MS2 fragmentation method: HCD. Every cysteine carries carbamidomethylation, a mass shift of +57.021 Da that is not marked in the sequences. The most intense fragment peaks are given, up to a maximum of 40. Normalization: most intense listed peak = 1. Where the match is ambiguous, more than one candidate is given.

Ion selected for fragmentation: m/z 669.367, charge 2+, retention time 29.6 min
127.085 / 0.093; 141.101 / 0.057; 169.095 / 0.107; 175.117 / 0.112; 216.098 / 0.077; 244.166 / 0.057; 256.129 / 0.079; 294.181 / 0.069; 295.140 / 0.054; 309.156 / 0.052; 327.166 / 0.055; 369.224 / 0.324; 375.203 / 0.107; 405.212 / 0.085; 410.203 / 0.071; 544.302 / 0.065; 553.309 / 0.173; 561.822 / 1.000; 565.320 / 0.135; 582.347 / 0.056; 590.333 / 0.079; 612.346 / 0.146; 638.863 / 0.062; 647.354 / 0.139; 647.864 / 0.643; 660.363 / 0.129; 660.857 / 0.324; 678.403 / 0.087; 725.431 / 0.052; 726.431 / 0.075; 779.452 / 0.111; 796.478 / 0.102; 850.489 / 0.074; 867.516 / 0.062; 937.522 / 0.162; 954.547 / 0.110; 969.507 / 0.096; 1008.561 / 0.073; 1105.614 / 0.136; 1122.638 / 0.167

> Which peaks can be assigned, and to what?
{"175.117": "y1 +R", "369.224": "y3 +PP", "582.347": "y5 +GR", "796.478": "y7 +TL", "867.516": "y8 +A", "954.547": "y9 +S", "1122.638": "y11 +PA", "561.822": "y11++", "612.346": "y12++ +T", "216.098": "b2 +(+43.01)-AT", "969.507": "b10", "565.320": "y5-NH3", "678.403": "y6-NH3", "779.452": "y7-NH3", "850.489": "y8-NH3", "937.522": "y9-NH3", "1008.561": "y10-NH3", "1105.614": "y11-NH3", "553.309": "y11-NH3++", "295.140": "b3-H2O", "660.363": "prec-H2O++", "660.857": "prec-NH3++", "141.101": "int(PA-CO)", "169.095": "int(PA)", "256.129": "int(PAS)", "327.166": "int(PASA)"}

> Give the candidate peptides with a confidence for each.
(+43.01)-ATPASATLGRPPR [very high, 99%]

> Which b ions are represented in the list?
b2 and b10.